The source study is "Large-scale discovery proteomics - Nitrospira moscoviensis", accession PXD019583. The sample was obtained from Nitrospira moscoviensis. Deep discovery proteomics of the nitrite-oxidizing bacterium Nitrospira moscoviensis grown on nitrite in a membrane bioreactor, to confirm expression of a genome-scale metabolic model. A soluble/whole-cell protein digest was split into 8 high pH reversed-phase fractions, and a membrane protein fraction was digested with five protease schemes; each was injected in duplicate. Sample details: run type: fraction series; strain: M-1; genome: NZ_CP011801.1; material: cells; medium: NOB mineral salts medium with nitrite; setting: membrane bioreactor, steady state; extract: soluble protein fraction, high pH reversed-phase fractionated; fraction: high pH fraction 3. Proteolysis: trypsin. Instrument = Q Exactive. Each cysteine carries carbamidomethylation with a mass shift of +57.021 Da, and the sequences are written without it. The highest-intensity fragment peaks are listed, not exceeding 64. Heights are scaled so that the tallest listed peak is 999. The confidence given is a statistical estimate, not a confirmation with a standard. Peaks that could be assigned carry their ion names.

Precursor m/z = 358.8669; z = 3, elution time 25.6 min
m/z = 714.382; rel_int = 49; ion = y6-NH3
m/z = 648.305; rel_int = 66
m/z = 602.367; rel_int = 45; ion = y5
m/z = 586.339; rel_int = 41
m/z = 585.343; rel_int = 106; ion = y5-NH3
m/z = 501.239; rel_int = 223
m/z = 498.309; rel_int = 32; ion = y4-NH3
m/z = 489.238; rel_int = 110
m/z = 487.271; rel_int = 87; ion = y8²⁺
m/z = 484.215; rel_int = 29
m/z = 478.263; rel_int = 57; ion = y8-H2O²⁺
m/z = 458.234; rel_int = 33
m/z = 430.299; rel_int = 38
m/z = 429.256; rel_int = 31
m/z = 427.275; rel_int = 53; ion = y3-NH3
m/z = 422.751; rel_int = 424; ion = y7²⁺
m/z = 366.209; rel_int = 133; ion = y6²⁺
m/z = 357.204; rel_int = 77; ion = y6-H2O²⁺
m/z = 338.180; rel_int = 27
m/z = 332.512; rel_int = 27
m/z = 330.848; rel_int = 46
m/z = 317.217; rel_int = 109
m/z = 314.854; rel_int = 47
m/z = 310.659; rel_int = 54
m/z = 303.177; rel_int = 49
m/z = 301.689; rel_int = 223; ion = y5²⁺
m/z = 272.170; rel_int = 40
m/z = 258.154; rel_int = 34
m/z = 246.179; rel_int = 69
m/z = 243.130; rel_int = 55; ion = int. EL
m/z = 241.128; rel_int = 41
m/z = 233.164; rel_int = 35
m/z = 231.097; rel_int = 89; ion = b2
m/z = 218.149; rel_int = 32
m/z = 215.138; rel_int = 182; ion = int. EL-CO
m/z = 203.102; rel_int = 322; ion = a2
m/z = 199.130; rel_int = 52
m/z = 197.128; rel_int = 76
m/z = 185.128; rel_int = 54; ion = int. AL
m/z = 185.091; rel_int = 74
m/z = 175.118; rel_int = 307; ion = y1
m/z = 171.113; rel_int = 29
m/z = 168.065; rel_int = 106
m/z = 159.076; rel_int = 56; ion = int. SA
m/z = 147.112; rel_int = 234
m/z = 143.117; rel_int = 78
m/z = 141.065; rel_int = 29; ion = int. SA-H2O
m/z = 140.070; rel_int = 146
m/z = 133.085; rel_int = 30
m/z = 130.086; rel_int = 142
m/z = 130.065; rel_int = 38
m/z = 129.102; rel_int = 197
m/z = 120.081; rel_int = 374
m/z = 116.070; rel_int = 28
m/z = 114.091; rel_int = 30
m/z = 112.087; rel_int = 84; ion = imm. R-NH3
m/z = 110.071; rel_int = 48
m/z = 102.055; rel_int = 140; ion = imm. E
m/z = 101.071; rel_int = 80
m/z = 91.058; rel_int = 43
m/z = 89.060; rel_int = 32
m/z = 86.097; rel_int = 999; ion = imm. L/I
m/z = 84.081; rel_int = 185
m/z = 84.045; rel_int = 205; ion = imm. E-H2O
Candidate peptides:
1. TELESALRR - 0.99
Molecular formula: C44H79N15O16
Theoretical neutral mass: 1073.5829 Da
Order not shown by the fragments: S5-R8